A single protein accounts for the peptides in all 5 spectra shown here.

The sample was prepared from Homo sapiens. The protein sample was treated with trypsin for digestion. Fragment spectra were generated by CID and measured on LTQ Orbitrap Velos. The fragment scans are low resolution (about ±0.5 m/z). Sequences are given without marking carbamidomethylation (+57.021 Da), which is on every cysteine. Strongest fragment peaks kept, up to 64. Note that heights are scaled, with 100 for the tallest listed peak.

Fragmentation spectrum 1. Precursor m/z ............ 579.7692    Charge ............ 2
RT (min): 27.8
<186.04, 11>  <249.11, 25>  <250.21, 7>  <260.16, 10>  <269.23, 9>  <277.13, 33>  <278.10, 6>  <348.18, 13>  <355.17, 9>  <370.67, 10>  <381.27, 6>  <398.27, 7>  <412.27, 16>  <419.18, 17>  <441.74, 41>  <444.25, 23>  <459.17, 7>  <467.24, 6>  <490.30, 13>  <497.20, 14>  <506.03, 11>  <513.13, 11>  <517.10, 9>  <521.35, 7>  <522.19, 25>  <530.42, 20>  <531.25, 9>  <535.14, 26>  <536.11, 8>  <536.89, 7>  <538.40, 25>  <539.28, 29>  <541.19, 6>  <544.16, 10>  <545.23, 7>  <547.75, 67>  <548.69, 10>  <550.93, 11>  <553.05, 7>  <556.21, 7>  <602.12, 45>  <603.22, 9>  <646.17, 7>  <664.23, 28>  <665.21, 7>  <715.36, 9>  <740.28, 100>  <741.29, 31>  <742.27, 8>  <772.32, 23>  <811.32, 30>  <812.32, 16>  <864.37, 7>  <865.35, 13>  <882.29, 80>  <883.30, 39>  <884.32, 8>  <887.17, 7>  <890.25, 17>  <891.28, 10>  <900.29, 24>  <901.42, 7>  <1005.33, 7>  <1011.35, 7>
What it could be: {"FEAFEHENK(+8.01)": "almost certain"}
Peak labels: 269.23 y2, 398.27 y3, 535.14 y4, 664.23 y5, 811.32 y6, 882.29 y7, 441.74 y7^2+, 1011.35 y8, 277.13 b2, 348.18 b3, 890.25 b7, 646.17 y5-H2O, 864.37 y7-H2O, 865.35 y7-NH3, 249.11 a2, 467.24 a4, 536.11 y4 M+1, 665.21 y5 M+1, 812.32 y6 M+1, 883.30 y7 M+1, 891.28 b7 M+1

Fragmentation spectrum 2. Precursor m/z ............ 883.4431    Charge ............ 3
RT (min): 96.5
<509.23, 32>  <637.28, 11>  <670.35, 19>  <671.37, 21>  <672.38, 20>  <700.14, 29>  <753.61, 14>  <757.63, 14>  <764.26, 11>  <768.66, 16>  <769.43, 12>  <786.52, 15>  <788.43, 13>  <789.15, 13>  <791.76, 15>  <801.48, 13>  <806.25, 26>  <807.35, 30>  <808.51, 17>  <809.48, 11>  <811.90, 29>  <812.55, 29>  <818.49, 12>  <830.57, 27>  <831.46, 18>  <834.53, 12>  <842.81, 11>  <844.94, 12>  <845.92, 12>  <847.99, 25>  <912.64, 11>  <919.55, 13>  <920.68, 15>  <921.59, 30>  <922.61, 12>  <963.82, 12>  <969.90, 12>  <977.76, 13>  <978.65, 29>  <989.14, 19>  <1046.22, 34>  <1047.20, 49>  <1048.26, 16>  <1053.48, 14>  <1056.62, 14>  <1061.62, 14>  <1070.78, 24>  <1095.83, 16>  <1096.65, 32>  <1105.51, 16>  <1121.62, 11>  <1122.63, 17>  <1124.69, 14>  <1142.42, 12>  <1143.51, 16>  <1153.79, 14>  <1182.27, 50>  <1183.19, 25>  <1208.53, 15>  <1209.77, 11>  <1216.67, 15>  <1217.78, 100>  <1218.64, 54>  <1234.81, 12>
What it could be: {"TLAGDVHIVR(+10.01)GDFDENLNYPEQK(+8.01)": "almost certain"}
Peak labels: 509.23 y4, 786.52 y6, 1142.42 y9, 921.59 y15^2+, 1046.22 y17^2+, 1153.79 y19^2+, 1182.27 y20^2+, 1217.78 y21^2+, 807.35 b8, 818.49 b15^2+, 989.14 b18^2+, 1070.78 b19^2+, 808.51 b8 M+1

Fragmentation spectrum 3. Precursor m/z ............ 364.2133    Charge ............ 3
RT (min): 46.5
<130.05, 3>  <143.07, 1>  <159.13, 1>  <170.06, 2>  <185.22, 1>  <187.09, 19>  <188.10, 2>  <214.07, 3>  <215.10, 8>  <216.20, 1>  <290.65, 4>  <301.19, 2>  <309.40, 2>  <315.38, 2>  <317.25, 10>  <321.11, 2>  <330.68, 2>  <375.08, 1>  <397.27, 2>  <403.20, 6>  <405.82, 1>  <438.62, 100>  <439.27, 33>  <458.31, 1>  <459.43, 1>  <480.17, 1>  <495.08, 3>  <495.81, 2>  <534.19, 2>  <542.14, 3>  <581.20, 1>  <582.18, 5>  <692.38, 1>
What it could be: {"TLAGDVHIVR(+10.01)": "almost certain"}
Peak labels: 534.19 y4, 317.25 y5^2+, 403.20 y7^2+, 438.62 y8^2+, 215.10 b2, 187.09 a2

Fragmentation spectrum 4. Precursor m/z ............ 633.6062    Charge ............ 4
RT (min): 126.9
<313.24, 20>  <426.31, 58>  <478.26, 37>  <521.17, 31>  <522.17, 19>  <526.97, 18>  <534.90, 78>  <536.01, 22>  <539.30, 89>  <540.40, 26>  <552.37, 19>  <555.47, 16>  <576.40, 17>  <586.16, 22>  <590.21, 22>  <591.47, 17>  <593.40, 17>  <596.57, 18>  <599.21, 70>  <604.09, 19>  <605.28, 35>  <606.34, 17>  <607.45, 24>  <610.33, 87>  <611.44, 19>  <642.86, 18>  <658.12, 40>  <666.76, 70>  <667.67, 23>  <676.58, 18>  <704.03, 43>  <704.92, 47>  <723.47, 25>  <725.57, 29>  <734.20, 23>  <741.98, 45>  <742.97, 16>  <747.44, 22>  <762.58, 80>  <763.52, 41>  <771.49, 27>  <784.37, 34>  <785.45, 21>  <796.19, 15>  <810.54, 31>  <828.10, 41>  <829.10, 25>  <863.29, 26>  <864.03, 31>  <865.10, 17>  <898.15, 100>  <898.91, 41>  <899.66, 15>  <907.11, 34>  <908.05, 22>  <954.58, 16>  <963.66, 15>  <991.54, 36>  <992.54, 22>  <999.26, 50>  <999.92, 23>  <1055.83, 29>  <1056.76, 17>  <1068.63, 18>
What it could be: {"IGLIHGHQVIPWGDMASLALLQR(+6.02)": "almost certain"}
Peak labels: 999.92 y18^2+, 478.26 b9^2+, 1068.63 b10, 534.90 b10^2+, 676.58 b12^2+, 704.92 b13^2+, 762.58 b14^2+, 828.10 b15^2+, 907.11 b17^2+, 605.28 b17^3+, 963.66 b18^2+, 999.26 b19^2+, 1055.83 b20^2+, 741.98 b21^3+, 954.58 b18-H2O^2+, 666.76 y18^3+ or b19^3+

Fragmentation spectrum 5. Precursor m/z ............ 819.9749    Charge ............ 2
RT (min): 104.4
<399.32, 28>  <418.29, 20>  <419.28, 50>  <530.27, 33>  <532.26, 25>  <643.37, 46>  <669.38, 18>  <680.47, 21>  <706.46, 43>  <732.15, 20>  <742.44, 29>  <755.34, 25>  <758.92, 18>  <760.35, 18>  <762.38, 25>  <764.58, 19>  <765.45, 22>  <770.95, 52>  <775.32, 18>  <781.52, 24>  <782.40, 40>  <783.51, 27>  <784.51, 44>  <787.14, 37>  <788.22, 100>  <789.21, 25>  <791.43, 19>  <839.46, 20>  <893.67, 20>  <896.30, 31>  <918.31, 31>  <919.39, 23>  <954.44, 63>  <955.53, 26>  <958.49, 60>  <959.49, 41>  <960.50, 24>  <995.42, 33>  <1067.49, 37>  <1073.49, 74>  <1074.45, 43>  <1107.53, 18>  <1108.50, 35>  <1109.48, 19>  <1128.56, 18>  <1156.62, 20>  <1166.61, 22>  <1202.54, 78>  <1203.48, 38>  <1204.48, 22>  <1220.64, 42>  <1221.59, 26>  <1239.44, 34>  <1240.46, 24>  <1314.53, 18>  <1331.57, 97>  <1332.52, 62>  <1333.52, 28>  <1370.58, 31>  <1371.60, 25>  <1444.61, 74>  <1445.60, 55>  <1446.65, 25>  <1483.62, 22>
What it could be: {"M(+15.99)LVLVLGDLHIPHR(+10.01)": "almost certain"}
Peak labels: 419.28 y3, 532.26 y4, 669.38 y5, 782.40 y6, 954.44 y8, 1067.49 y9, 1166.61 y10, 742.44 b7, 1107.53 b10, 1220.64 b11, 765.45 y6-NH3, 839.46 b8-H2O, 955.53 y8 M+1, 1221.59 b11 M+1

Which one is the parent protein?
Vacuolar protein sorting-associated protein 29 (VPS29, Q9UBQ0).

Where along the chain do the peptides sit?
MLVLVLGDLHIPHR (1-14), TLAGDVHIVR (51-60), TLAGDVHIVRGDFDENLNYPEQK (51-73), IGLIHGHQVIPWGDMASLALLQR (82-104), FEAFEHENK (119-127).

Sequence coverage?
Coverage: 69 of 182 residues, 38%.